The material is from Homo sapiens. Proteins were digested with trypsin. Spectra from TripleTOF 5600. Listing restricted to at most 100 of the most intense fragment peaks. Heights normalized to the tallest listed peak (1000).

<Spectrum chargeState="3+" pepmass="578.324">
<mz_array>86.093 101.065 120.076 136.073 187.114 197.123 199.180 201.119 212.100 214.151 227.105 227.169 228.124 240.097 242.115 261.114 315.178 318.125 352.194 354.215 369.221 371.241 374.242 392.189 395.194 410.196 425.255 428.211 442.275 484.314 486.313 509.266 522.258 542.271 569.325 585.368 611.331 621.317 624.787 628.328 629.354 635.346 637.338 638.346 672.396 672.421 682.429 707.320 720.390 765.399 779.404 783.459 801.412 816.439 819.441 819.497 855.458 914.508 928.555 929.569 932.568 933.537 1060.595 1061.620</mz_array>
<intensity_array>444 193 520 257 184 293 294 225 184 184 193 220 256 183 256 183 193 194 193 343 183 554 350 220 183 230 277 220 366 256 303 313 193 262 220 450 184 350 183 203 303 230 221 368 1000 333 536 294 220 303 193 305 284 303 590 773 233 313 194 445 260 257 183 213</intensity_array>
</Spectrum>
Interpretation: GTTVSVQQLFSTLPVR - good, 90%
PTMs: none
Monoisotopic mass: 1731.9519 Da
Matched intensity: 20%
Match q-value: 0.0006
Annotated peaks: 371.241 y3 | 585.368 y5 | 672.396 y6 | 932.568 y8 | 1060.595 y9 | 801.412 b8 | 914.508 b9 | 354.215 y3-NH3 | 242.115 b3-H2O | 428.211 b5-H2O